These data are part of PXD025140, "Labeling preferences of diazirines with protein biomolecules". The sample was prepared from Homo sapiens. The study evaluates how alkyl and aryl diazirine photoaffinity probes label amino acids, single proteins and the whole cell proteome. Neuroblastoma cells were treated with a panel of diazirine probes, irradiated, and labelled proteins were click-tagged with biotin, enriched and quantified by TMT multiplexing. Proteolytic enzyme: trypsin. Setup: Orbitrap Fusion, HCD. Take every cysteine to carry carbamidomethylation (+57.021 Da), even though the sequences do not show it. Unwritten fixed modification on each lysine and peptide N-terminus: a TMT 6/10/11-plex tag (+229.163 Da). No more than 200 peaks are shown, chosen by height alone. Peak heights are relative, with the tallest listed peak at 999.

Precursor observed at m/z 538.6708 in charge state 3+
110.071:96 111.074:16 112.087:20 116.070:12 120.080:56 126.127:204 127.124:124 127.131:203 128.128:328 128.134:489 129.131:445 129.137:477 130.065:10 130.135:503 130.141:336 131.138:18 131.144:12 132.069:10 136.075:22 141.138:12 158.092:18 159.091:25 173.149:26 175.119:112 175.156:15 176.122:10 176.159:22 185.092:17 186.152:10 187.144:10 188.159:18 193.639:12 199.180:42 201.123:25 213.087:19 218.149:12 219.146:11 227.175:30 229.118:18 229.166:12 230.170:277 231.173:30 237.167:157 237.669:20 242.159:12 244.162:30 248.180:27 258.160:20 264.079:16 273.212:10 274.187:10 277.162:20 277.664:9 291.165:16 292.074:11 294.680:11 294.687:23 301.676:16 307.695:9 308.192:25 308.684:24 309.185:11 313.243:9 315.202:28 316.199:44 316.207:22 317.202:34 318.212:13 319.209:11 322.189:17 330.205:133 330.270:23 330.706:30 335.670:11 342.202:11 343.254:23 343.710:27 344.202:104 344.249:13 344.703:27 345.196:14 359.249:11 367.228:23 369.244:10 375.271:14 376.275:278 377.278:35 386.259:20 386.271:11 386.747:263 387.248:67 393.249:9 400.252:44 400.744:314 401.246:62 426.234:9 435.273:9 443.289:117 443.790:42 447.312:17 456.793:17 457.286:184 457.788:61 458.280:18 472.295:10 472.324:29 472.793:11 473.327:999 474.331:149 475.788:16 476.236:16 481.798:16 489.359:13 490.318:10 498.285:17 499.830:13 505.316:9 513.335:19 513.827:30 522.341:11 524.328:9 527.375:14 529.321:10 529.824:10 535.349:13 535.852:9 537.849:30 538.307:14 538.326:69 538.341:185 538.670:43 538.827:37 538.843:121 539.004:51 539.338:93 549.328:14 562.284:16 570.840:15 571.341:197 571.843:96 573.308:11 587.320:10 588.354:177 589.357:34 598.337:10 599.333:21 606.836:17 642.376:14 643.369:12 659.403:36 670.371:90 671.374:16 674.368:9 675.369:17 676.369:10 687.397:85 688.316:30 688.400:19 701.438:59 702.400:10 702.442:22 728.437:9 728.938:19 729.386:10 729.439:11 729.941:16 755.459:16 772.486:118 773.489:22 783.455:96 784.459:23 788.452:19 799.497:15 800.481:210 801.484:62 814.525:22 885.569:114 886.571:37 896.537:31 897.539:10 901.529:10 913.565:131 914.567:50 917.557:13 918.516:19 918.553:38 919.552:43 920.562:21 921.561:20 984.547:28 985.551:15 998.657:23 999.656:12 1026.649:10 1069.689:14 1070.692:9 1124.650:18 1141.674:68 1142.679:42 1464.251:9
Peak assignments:
376.275  y1 +K
473.327  y2 +P
237.167  y2++
588.354  y3 +D
294.680  y3++
701.438  y4 +I
814.525  y5 +L
499.830  y7++ +AL
386.271  b1 +R
193.639  b1++
258.160  b2++ +E
308.684  b3++ +T
687.397  b4 +A
344.202  b4++
800.481  b5 +L
400.744  b5++
913.565  b6 +L
457.286  b6++
1026.649  b7 +I
513.827  b7++
1141.674  b8 +D
571.341  b8++
359.249  y1-NH3
498.285  b2-NH3
599.333  b3-NH3
670.371  b4-NH3
783.455  b5-NH3
896.537  b6-NH3
505.316  b7-NH3++
1124.650  b8-NH3
659.403  a4
772.486  a5
885.569  a6
998.657  a7
538.670  precursor+++
185.092  int(DP-CO)
199.180  int(LL-CO)
201.123  int(ID-CO)
213.087  int(DP)
227.175  int(LL)
229.118  int(ID)
342.202  int(LID)
112.087  imm. R-NH3
230.170  whole tag
126.127  reporter ion
127.124  reporter ion
127.131  reporter ion
128.128  reporter ion
128.134  reporter ion
129.131  reporter ion
129.137  reporter ion
130.135  reporter ion
130.141  reporter ion
131.138  reporter ion
131.144  reporter ion
231.173  whole tag isotope
237.669  y2++ isotope
309.185  b3++ isotope
344.703  b4++ isotope
377.278  y1 isotope
401.246  b5++ isotope
457.788  b6++ isotope
474.331  y2 isotope
539.004  precursor+++ isotope
539.338  precursor+++ 2nd isotope
571.843  b8++ isotope
589.357  y3 isotope
671.374  b4-NH3 isotope
688.400  b4 isotope
702.442  y4 isotope
773.489  a5 isotope
784.459  b5-NH3 isotope
801.484  b5 isotope
886.571  a6 isotope
897.539  b6-NH3 isotope
914.567  b6 isotope
999.656  a7 isotope
1142.679  b8 isotope
Peptide: RETALLIDPK
Estimated probability: 99%
Modifications: only the fixed ones; Calculated mass: 1612.9918 Da; Precursor error: -0.8 ppm; Cleavages seen: 9 of 9; Specificity: one end was not made by the enzyme; Order not shown by the fragments: none